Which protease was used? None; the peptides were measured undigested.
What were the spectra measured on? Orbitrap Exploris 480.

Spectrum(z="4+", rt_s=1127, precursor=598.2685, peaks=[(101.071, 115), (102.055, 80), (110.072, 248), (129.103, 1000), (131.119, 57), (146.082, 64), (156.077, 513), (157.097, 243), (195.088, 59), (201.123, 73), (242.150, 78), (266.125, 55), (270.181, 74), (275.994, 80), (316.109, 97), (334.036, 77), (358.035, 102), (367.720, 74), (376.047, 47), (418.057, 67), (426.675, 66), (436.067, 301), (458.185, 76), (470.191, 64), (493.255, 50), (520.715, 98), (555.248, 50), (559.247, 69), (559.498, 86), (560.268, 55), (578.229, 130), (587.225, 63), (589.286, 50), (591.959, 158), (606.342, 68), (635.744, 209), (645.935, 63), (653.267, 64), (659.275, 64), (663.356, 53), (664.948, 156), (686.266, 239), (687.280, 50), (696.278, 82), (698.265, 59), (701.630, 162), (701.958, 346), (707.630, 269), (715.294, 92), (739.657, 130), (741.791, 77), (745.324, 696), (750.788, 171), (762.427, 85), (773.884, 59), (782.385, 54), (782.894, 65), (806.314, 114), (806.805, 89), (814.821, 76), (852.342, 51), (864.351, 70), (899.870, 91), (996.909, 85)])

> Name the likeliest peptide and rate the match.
{"GVLQGHAVQETDDTSHQEAAC[+57.0215]H": "secure"}

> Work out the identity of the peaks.
156.077: y1 +H | 316.109: y2 +C[+57.0215] | 458.185: y4 +AA | 587.225: y5 +E | 852.342: y7 +HQ | 426.675: y7²⁺ | 470.191: y8²⁺ +S | 520.715: y9²⁺ +T | 578.229: y10²⁺ +D | 635.744: y11²⁺ +D | 686.266: y12²⁺ +T | 750.788: y13²⁺ +E | 814.821: y14²⁺ +Q | 864.351: y15²⁺ +V | 899.870: y16²⁺ +A | 645.935: y17³⁺ +H | 996.909: y18²⁺ +G | 664.948: y18³⁺ | 707.630: y19³⁺ +Q | 745.324: y20³⁺ +L | 559.247: y20⁴⁺ | 157.097: b2 +GV | 270.181: b3 +L | 663.356: b7 | 762.427: b8 +V | 129.103: a2 | 195.088: internal-GH | 242.150: internal-LQ | 266.125: internal-HQ | 101.071: imm(Q) | 102.055: imm(E) | 110.072: imm(H) | 559.498: y20⁴⁺ 13C